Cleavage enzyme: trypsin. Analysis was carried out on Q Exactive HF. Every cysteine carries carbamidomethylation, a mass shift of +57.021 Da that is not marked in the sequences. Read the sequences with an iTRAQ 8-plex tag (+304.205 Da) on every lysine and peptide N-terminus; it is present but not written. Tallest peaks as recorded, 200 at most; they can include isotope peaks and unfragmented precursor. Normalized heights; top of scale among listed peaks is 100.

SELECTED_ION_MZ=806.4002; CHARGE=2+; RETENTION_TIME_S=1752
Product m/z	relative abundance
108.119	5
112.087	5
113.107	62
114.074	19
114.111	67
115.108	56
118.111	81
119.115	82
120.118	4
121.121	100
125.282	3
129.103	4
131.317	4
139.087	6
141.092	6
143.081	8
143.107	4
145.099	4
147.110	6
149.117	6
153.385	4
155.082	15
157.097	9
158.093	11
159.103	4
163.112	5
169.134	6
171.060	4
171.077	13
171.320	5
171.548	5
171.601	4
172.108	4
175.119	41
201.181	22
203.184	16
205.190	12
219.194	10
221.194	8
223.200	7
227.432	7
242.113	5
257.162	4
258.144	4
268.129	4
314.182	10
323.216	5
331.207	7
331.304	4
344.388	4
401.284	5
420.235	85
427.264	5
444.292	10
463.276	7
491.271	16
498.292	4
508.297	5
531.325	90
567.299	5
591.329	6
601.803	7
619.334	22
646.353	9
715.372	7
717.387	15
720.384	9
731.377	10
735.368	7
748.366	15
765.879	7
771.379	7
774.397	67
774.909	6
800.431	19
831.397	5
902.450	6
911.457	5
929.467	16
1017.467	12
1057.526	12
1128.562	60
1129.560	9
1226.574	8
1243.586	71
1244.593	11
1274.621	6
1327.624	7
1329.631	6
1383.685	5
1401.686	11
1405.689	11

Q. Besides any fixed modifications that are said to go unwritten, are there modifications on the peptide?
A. The answer is yes: oxidation on M5.

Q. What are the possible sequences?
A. DAQEM[+15.9949]ADSLGVR - firm

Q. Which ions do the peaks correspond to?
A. {"121.121": "reporter", "531.325": "y5+", "420.235": "b1+", "119.115": "reporter", "118.111": "reporter", "774.397": "prec-CH4SO++", "114.111": "reporter", "113.107": "reporter", "1128.562": "y11-CH4SO+", "115.108": "reporter", "175.119": "y1+", "619.334": "b3+", "491.271": "b2+", "929.467": "y9-CH4SO+", "748.366": "b4+", "717.387": "y7+", "1057.526": "y10-CH4SO+", "158.093": "y1-NH3+", "314.182": "y3-NH3+", "444.292": "y4+", "646.353": "y6+", "1129.560": "y11-CH4SO+ isotope", "720.384": "a4+", "331.207": "y3+", "463.276": "a2+", "1274.621": "b10-CH4SO+", "591.329": "a3+", "902.450": "b6-CH4SO+", "112.087": "immonium R-NH3", "427.264": "y4-NH3+", "120.118": "reporter", "258.144": "int SLG", "257.162": "y2-NH3+"}

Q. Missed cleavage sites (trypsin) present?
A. Count: 0.